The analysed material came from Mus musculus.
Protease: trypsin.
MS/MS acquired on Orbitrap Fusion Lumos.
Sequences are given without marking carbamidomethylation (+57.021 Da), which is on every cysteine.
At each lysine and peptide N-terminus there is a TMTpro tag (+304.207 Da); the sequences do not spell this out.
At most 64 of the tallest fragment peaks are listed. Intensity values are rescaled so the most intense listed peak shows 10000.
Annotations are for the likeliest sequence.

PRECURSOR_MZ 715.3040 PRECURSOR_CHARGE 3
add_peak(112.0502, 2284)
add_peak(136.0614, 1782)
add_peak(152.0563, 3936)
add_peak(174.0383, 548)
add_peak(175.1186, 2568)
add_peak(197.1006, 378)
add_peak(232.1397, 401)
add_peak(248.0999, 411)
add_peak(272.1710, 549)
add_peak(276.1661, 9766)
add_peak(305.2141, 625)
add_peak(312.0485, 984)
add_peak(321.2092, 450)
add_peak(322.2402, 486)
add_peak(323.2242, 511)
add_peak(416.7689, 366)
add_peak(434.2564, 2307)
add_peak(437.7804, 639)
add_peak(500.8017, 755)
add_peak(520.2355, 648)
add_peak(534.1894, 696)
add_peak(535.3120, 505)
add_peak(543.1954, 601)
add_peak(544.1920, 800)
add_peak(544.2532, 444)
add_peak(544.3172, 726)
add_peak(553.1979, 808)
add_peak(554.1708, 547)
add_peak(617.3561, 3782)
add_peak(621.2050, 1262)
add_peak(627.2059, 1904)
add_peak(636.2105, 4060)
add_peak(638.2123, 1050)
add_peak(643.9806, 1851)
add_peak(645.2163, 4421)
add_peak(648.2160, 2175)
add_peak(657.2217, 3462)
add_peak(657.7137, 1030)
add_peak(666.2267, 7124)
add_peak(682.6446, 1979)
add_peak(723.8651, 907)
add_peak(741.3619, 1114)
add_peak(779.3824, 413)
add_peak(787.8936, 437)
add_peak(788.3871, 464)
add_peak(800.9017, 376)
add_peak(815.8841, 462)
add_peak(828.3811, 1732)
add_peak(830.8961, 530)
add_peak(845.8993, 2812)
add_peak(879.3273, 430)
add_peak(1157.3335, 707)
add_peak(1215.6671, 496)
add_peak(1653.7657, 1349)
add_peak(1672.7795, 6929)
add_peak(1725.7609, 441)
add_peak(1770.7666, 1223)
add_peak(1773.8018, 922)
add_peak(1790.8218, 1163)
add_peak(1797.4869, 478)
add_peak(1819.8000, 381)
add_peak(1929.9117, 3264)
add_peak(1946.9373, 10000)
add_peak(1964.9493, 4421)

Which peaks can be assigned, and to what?
276.1661 [y2], 175.1186 [y1], 682.6446 [prec-H3PO4^3], 1770.7666 [b13-H3PO4], 500.8017 [b7-H3PO4^2], 520.2355 [y4], 437.7804 [b5^2], 305.2141 [cleaved tag], 879.3273 [y7]

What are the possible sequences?
RASVRGS(+79.97)S(+79.97)EDDEDTR [0.90]

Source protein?
LEM domain-containing protein 2 (Lemd2, Q6DVA0), residues 143 to 157.

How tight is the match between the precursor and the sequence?
Taking 715.3041 as the calculated m/z, the error equals -0.1 ppm.

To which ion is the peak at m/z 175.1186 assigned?
The signal at m/z 175.1186 corresponds to y1, namely the last residue (R), charge 1+.